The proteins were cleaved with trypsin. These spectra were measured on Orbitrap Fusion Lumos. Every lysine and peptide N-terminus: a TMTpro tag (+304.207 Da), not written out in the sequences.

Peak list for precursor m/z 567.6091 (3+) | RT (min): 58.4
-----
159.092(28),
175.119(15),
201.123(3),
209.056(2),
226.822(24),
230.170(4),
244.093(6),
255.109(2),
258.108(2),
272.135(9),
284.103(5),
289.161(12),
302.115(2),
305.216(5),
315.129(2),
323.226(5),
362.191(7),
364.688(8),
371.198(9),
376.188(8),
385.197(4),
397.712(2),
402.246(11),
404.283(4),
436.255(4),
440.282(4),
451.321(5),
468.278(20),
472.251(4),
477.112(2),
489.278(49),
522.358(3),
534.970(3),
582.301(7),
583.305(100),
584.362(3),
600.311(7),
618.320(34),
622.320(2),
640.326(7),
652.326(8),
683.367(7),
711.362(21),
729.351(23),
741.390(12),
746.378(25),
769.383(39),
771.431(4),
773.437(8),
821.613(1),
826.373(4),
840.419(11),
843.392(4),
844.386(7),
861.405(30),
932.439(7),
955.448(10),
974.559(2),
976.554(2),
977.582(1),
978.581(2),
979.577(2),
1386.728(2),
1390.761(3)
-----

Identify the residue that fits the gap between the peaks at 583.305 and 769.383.
The observed gap, 186.078, agrees with the residue mass of tryptophan (W), 186.079.

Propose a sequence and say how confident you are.
YDWADQESLNR
Assignment confidence: firm, 99%
Alternative assignments: none

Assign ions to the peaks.
y1 at 175.119 | y2 at 289.161 | y3 at 402.246 | y4 at 489.278 | y5 at 618.320 | y6 at 746.378 | y7 at 861.405 | y8 at 932.439 | b1 at 468.278 | b2 at 583.305 | b3 at 769.383 | b4 at 840.419 | b5 at 955.448 | y2-17 at 272.135 | y4-17 at 472.251 | y5-18 at 600.311 | y6-17 at 729.351 | y6-18^2+ at 364.688 | y7-18 at 843.392 | y7-17 at 844.386 | a1 at 440.282 | a3 at 741.390 | internal SL at 201.123 | internal DQ at 244.093 | internal QE at 258.108 | internal DW at 302.115 | internal ADQ at 315.129 | imm W at 159.092 | whole tag at 305.216

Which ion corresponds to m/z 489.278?
m/z 489.278 is identified as y4, representing the last 4 residues (SLNR), charge 1+.

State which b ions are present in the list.
b1, b2, b3, b4 and b5.

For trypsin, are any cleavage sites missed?
None present.

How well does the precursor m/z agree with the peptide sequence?
The expected m/z is 567.6115, making the error -4.2 ppm.